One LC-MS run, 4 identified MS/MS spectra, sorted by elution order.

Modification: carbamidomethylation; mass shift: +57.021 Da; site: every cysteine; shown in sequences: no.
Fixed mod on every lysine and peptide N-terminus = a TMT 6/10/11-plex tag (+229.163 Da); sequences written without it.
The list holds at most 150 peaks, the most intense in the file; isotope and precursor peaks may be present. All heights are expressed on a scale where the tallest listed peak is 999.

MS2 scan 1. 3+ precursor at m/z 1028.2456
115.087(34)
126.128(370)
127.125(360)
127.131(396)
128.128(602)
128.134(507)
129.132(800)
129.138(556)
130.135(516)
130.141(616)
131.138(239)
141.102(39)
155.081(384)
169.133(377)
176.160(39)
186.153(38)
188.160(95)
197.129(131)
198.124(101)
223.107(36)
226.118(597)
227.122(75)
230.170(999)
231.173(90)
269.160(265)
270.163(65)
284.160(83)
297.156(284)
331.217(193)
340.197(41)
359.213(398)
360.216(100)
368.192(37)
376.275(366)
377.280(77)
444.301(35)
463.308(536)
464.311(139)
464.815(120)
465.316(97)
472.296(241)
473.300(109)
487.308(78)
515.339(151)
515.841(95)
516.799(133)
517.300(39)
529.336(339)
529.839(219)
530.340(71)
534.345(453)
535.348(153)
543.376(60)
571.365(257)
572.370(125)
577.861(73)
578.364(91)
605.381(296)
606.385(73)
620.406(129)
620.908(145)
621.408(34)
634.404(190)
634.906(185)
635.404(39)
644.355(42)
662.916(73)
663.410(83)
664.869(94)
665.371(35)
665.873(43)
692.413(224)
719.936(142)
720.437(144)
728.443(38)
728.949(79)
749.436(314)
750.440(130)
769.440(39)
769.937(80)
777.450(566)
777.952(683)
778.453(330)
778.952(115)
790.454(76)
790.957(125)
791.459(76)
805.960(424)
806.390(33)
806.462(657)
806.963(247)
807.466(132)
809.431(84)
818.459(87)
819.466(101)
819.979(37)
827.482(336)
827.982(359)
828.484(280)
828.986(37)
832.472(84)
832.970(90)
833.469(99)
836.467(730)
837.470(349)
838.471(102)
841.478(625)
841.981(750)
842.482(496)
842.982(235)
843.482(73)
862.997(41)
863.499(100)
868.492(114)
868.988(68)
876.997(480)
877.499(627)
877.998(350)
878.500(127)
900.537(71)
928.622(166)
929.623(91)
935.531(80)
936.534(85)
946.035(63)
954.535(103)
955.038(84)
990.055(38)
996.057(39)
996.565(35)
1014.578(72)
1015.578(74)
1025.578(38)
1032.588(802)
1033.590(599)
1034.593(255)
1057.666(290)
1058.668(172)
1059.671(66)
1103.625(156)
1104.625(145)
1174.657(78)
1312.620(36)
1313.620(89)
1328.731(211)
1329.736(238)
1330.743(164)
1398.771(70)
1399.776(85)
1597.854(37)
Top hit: ELVKEPLGNDGAAPGAAPVSGSAASK via the M+2 peak - 99%
Interpreted peaks: 126.128 -> reporter, 127.125 -> reporter, 127.131 -> reporter, 128.128 -> reporter, 128.134 -> reporter, 129.132 -> reporter, 129.138 -> reporter, 130.135 -> reporter, 130.141 -> reporter, 131.138 -> reporter, 155.081 -> PG internal, 169.133 -> PV-CO internal, 197.129 -> PV internal, 226.118 -> APG internal, 227.122 -> APG internal 13C, 230.170 -> cleaved tag, 231.173 -> cleaved tag 13C, 284.160 -> PVS internal, 297.156 -> GAAP internal, 331.217 -> a1, 359.213 -> b1, 360.216 -> b1 13C, 376.275 -> y1, 377.280 -> y1 13C, 444.301 -> a2, 463.308 -> y2, 464.311 -> y2 13C, 472.296 -> b2, 473.300 -> b2 13C, 487.308 -> KE internal, 516.799 -> y9++, 517.300 -> y9++ 13C, 529.336 -> b5++, 529.839 -> b5++ 13C, 530.340 -> b5++ 13C2, 534.345 -> y3, 535.348 -> y3 13C, 571.365 -> b3, 572.370 -> b3 13C, 577.861 -> b6++, 578.364 -> b6++ 13C, 605.381 -> y4, 606.385 -> y4 13C, 634.404 -> b7++, 634.906 -> b7++ 13C, 635.404 -> b7++ 13C2, 662.916 -> b8++, 664.869 -> y13++, 665.371 -> y13++ 13C, 665.873 -> y13++ 13C2, 692.413 -> y5, 719.936 -> b9++, 720.437 -> b9++ 13C, 749.436 -> y6, 750.440 -> y6 13C, 777.450 -> b10++, 777.952 -> b10++ 13C, 778.453 -> b10++ 13C2, 778.952 -> b10++ 13C3, 805.960 -> b11++, 806.462 -> b11++ 13C, 806.963 -> b11++ 13C2, 807.466 -> b11++ 13C3, 818.459 -> y7-H2O, 819.466 -> y7-H2O 13C, 832.472 -> b12-H2O++, 832.970 -> b12-H2O++ 13C, 833.469 -> b12-H2O++ 13C2, 836.467 -> y7, 837.470 -> y7 13C, 838.471 -> y7 13C2, 841.478 -> b12++, 841.981 -> b12++ 13C, 842.482 -> b12++ 13C2, 842.982 -> b12++ 13C3, 868.492 -> b13-NH3++, 868.988 -> b13-NH3++ 13C, 876.997 -> b13++, 877.499 -> b13++ 13C, 877.998 -> b13++ 13C2, 878.500 -> b13++ 13C3, 928.622 -> b4, 929.623 -> b4 13C, 935.531 -> y8, 936.534 -> y8 13C, 1014.578 -> y9-H2O, 1015.578 -> y9-H2O 13C, 1032.588 -> y9, 1033.590 -> y9 13C, 1034.593 -> y9 13C2, 1057.666 -> b5, 1058.668 -> b5 13C, 1059.671 -> b5 13C2, 1103.625 -> y10, 1104.625 -> y10 13C, 1174.657 -> y11, 1328.731 -> y13, 1329.736 -> y13 13C, 1330.743 -> y13 13C2, 1399.776 -> y14

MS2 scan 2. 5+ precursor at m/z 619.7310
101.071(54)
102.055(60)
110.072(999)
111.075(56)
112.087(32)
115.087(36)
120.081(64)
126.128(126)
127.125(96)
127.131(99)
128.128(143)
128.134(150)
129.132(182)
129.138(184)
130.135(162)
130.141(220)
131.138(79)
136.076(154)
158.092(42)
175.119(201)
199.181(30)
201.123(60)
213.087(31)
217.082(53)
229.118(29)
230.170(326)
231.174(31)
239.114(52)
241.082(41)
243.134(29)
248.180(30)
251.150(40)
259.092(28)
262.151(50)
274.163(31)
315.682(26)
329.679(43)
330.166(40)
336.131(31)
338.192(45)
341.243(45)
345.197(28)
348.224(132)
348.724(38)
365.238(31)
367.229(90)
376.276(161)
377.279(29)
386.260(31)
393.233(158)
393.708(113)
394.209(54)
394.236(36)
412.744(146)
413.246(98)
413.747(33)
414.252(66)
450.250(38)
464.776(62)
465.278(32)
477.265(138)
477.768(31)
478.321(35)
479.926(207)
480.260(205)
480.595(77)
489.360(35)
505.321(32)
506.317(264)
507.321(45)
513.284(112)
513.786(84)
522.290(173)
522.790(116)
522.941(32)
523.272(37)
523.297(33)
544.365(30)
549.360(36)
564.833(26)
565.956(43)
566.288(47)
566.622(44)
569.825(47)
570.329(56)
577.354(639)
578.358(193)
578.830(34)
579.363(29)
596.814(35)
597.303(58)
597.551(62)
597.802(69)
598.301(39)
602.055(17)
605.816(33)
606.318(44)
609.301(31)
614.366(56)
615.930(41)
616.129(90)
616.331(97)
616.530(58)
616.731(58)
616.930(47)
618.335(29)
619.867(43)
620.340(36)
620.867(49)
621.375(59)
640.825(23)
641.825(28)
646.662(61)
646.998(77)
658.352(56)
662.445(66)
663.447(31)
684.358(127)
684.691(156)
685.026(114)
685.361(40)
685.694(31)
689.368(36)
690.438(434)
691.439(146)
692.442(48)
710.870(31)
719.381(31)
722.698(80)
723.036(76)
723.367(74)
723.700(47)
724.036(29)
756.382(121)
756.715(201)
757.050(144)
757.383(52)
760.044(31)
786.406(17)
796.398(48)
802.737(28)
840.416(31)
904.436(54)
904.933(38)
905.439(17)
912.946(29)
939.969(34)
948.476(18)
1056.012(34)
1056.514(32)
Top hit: YLALHTDLLEEEARQEEEYKR via the M+1 peak - 99%
Interpreted peaks: 101.071 -> immonium Q, 102.055 -> immonium E, 110.072 -> immonium H, 111.075 -> immonium H 13C, 112.087 -> immonium R-NH3, 126.128 -> reporter, 127.125 -> reporter, 127.131 -> reporter, 128.128 -> reporter, 128.134 -> reporter, 129.132 -> reporter, 129.138 -> reporter, 130.135 -> reporter, 130.141 -> reporter, 131.138 -> reporter, 136.076 -> immonium Y, 158.092 -> y1-NH3, 175.119 -> y1, 201.123 -> DL-CO internal, 217.082 -> TD internal, 229.118 -> DL internal, 230.170 -> cleaved tag, 231.174 -> cleaved tag 13C, 239.114 -> HT internal, 241.082 -> EE-H2O internal, 243.134 -> LE internal, 251.150 -> LH internal, 259.092 -> EE internal, 330.166 -> TDL internal, 348.224 -> y3++, 348.724 -> y3++ 13C, 365.238 -> a1, 393.233 -> b1, 394.236 -> b1 13C, 412.744 -> y4++, 413.246 -> y4++ 13C, 413.747 -> y4++ 13C2, 464.776 -> b6++, 465.278 -> b6++ 13C, 477.265 -> y5++, 477.768 -> y5++ 13C, 478.321 -> a2, 479.926 -> y9+++, 480.260 -> y9+++ 13C, 480.595 -> y9+++ 13C2, 506.317 -> b2, 507.321 -> b2 13C, 513.284 -> b7-H2O++, 513.786 -> b7-H2O++ 13C, 522.290 -> b7++, 522.790 -> b7++ 13C, 522.941 -> y10+++, 523.272 -> y10+++ 13C, 549.360 -> a3, 565.956 -> y11+++, 566.288 -> y11+++ 13C, 566.622 -> y11+++ 13C2, 569.825 -> b8-H2O++, 570.329 -> b8-H2O++ 13C, 577.354 -> b3, 578.358 -> b3 13C, 578.830 -> b8++, 579.363 -> b3 13C2, 596.814 -> y7-H2O++, 597.303 -> y7-NH3++, 597.802 -> y7-NH3++ 13C, 598.301 -> y7-NH3++ 13C2, 605.816 -> y7++, 606.318 -> y7++ 13C, 615.930 -> precursor-H2O^5, 616.129 -> precursor-NH3^5, 616.331 -> precursor-NH3^5 13C, 616.530 -> precursor-NH3^5 13C2, 616.731 -> precursor-NH3^5 13C3, 646.662 -> y13+++, 646.998 -> y13+++ 13C, 662.445 -> a4, 663.447 -> a4 13C, 684.358 -> y14+++, 684.691 -> y14+++ 13C, 685.026 -> y14+++ 13C2, 685.361 -> y14+++ 13C3, 690.438 -> b4, 691.439 -> b4 13C, 692.442 -> b4 13C2, 710.870 -> y9-NH3++, 719.381 -> y9++, 722.698 -> y15+++, 723.036 -> y15+++ 13C, 723.367 -> y15+++ 13C2, 723.700 -> y15+++ 13C3, 756.382 -> y16+++, 756.715 -> y16+++ 13C, 757.050 -> y16+++ 13C2, 757.383 -> y16+++ 13C3, 904.436 -> y12-NH3++, 904.933 -> y12-NH3++ 13C, 905.439 -> y12-NH3++ 13C2, 912.946 -> y12++

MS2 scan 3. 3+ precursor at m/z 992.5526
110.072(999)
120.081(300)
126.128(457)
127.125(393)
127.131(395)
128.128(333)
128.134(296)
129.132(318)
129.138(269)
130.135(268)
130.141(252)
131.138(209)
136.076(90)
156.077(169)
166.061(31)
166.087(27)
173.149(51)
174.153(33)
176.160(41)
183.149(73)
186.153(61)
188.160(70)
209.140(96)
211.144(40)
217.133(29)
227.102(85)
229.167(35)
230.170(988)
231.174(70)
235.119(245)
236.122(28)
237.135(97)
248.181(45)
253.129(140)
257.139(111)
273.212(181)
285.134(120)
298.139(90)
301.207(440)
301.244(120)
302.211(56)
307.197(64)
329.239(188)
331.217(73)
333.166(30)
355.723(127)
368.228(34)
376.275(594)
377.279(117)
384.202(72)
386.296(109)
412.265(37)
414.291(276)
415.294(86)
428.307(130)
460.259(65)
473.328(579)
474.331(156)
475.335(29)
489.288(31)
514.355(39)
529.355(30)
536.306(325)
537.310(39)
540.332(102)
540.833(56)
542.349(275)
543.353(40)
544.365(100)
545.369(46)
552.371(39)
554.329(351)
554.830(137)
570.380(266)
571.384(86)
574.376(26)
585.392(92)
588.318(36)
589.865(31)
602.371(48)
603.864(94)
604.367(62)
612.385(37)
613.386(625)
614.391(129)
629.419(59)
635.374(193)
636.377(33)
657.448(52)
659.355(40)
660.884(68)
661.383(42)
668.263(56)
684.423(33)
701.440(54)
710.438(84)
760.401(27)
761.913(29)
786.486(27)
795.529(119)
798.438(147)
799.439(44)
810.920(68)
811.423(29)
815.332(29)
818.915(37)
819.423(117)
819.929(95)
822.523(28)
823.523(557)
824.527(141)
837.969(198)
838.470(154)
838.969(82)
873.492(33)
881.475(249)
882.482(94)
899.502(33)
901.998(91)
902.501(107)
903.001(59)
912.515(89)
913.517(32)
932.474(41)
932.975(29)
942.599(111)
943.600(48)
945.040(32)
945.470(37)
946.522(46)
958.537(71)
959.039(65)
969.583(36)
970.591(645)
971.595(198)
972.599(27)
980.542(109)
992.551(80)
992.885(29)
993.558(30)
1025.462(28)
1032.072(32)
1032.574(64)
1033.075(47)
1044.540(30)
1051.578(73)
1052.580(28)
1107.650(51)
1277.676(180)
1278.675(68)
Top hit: TEAGATLTVKEDQIFPMNPPK via the M+1 peak - 99%
Interpreted peaks: 120.081 -> immonium F, 126.128 -> reporter, 127.125 -> reporter, 127.131 -> reporter, 128.128 -> reporter, 128.134 -> reporter, 129.132 -> reporter, 129.138 -> reporter, 130.135 -> reporter, 130.141 -> reporter, 131.138 -> reporter, 230.170 -> cleaved tag, 231.174 -> cleaved tag 13C, 331.217 -> b1, 376.275 -> y1, 377.279 -> y1 13C, 460.259 -> b2, 473.328 -> y2, 474.331 -> y2 13C, 475.335 -> y2 13C2, 552.371 -> y3-H2O, 570.380 -> y3, 571.384 -> y3 13C, 588.318 -> b4, 659.355 -> b5, 684.423 -> y4, 760.401 -> b6, 798.438 -> y5-NH3, 799.439 -> y5-NH3 13C, 837.969 -> b12++, 838.470 -> b12++ 13C, 838.969 -> b12++ 13C2, 873.492 -> b7, 901.998 -> b13++, 902.501 -> b13++ 13C, 903.001 -> b13++ 13C2, 912.515 -> y6, 913.517 -> y6 13C, 958.537 -> b14++, 959.039 -> b14++ 13C, 1032.072 -> b15++, 1032.574 -> b15++ 13C, 1033.075 -> b15++ 13C2, 1051.578 -> y14++

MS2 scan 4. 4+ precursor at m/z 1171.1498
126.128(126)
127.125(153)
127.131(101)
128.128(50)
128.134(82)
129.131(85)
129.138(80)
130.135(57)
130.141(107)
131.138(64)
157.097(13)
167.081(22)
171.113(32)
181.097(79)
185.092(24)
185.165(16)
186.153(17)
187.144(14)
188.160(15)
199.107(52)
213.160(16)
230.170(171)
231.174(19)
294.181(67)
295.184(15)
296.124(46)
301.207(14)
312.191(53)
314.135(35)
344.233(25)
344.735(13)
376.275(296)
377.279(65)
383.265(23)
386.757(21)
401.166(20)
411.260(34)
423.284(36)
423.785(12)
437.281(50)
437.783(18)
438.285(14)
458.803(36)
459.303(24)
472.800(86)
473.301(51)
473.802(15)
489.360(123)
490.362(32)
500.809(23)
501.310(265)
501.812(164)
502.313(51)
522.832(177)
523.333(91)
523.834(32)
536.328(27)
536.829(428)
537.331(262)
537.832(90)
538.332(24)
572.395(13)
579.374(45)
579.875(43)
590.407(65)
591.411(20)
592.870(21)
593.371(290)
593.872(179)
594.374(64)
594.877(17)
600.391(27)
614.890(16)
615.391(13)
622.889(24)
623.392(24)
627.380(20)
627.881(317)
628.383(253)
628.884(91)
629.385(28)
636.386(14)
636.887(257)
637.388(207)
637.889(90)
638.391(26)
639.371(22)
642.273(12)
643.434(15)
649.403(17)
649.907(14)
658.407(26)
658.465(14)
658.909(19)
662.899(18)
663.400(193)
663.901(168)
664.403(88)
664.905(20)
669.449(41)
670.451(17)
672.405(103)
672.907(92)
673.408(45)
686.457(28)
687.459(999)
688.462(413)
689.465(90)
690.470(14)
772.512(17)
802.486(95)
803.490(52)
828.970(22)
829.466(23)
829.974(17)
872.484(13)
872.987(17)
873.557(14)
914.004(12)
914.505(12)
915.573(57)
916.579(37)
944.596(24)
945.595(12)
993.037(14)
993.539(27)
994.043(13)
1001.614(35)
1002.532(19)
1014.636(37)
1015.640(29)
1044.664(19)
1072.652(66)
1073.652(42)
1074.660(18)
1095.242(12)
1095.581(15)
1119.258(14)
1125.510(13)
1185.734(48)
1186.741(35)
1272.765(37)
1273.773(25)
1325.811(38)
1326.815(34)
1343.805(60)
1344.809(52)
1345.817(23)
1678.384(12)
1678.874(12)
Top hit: AKNTAGAISAPSESTGTIICKDEYEAPTIVLDPTIK via the M+3 peak - 99%
Interpreted peaks: 126.128 -> reporter, 127.125 -> reporter, 127.131 -> reporter, 128.128 -> reporter, 128.134 -> reporter, 129.131 -> reporter, 129.138 -> reporter, 130.135 -> reporter, 130.141 -> reporter, 131.138 -> reporter, 157.097 -> PS-CO internal, 167.081 -> PS-H2O internal, 171.113 -> PT-CO internal, 181.097 -> PT-H2O internal, 185.092 -> PS internal, 185.165 -> IV-CO internal, 199.107 -> PT internal, 213.160 -> IV internal, 230.170 -> cleaved tag, 231.174 -> cleaved tag 13C, 294.181 -> PTI-H2O internal, 295.184 -> PTI-H2O internal 13C, 296.124 -> PSE-H2O internal, 301.207 -> b1, 312.191 -> PTI internal, 314.135 -> PSE internal, 344.233 -> y4++, 344.735 -> y4++ 13C, 376.275 -> y1, 377.279 -> y1 13C, 386.757 -> b3++, 401.166 -> PSES internal, 411.260 -> PTIV internal, 437.281 -> b4++, 437.783 -> b4++ 13C, 438.285 -> b4++ 13C2, 472.800 -> b5++, 473.301 -> b5++ 13C, 473.802 -> b5++ 13C2, 489.360 -> y2, 490.362 -> y2 13C, 501.310 -> b6++, 501.812 -> b6++ 13C, 502.313 -> b6++ 13C2, 536.829 -> b7++, 537.331 -> b7++ 13C, 537.832 -> b7++ 13C2, 538.332 -> b7++ 13C3, 572.395 -> y3-H2O, 590.407 -> y3, 591.411 -> y3 13C, 593.371 -> b8++, 593.872 -> b8++ 13C, 594.374 -> b8++ 13C2, 594.877 -> b8++ 13C3, 614.890 -> y9++, 615.391 -> y9++ 13C, 627.881 -> b9-H2O++, 628.383 -> b9-H2O++ 13C, 628.884 -> b9-H2O++ 13C2, 629.385 -> b9-H2O++ 13C3, 636.887 -> b9++, 637.388 -> b9++ 13C, 637.889 -> b9++ 13C2, 638.391 -> b9++ 13C3, 639.371 -> PTIVLD internal, 658.465 -> b2, 663.400 -> b10-H2O++, 663.901 -> b10-H2O++ 13C, 664.403 -> b10-H2O++ 13C2, 664.905 -> b10-H2O++ 13C3, 669.449 -> y4-H2O, 670.451 -> y4-H2O 13C, 672.405 -> b10++, 672.907 -> b10++ 13C, 673.408 -> b10++ 13C2, 687.459 -> y4, 688.462 -> y4 13C, 689.465 -> y4 13C2, 690.470 -> y4 13C3, 772.512 -> b3, 802.486 -> y5, 803.490 -> y5 13C, 828.970 -> b13++, 829.466 -> b13++ 13C, 829.974 -> b13++ 13C2, 872.484 -> b14++, 872.987 -> b14++ 13C, 873.557 -> b4, 914.004 -> b15-H2O++, 914.505 -> b15-H2O++ 13C, 915.573 -> y6, 916.579 -> y6 13C, 944.596 -> b5, 945.595 -> b5 13C, 993.037 -> b17-H2O++, 993.539 -> b17-NH3++, 994.043 -> b17-NH3++ 13C, 1001.614 -> b6, 1014.636 -> y7, 1015.640 -> y7 13C, 1072.652 -> b7, 1073.652 -> b7 13C, 1074.660 -> b7 13C2, 1185.734 -> b8, 1186.741 -> b8 13C, 1272.765 -> b9, 1273.773 -> b9 13C, 1343.805 -> b10, 1344.809 -> b10 13C, 1345.817 -> b10 13C2

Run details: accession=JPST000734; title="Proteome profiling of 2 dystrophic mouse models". Sample: Mus musculus. Muscle cryosections lysed in SDS, filter-aided digestion with trypsin, TMT10plex labelling, IPG-IEF pH 3.7-4.9 peptide fractionation; nanoLC C18 with DMSO/formic acid gradient, Q Exactive data-dependent top-5 HCD. Enzyme used for proteolysis: trypsin. Data were collected with HCD fragmentation on Q Exactive.